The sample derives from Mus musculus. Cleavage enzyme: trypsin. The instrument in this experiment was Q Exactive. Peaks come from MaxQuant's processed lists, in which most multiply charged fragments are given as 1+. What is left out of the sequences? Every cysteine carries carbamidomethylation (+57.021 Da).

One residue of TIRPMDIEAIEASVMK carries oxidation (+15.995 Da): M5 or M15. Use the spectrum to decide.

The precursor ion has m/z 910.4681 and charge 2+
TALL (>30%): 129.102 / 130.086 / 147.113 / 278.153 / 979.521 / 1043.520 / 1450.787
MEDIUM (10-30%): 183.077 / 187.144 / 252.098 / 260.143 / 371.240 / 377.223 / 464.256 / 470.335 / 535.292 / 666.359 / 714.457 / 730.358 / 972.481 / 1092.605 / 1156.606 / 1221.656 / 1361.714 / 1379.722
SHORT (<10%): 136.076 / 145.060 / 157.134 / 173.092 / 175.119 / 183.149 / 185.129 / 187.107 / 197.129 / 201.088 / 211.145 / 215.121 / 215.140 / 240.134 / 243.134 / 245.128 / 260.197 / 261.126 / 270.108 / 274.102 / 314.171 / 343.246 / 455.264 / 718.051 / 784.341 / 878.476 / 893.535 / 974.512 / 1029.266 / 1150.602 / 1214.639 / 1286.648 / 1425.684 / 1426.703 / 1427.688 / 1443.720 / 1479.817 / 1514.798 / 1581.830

The peptide is TIRPM(ox)DIEAIEASVMK; the site is M5. Putting the modification on M5 matches y2 at 278.153, b9 at 1043.520 and b10 at 1156.606; putting it on M15 does not.

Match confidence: firm, 99%
Fragment annotation: 147.113 = y1, 278.153 = y2, 377.223 = y3, 464.256 = y4, 535.292 = y5, 215.140 = b2, 371.240 = b3, 730.358 = b6, 972.481 = b8, 1043.520 = b9, 1156.606 = b10, 1443.720 = b13, 129.102 = y1-H2O, 130.086 = y1-NH3, 260.143 = y2-H2O, 261.126 = y2-NH3, 197.129 = b2-H2O, 666.359 = b6-CH4SO, 979.521 = b9-CH4SO, 1092.605 = b10-CH4SO, 1221.656 = b11-CH4SO, 1379.722 = b13-CH4SO, 1426.703 = b13-NH3, 187.144 = a2, 343.246 = a3, 878.476 = parent-CH4SO²⁺, 157.134 = int AI-CO, 173.092 = int EA-CO, 183.077 = int EA-H2O, 185.129 = int AI, 187.107 = int SV, 201.088 = int EA, 243.134 = int IE, 314.171 = int IEA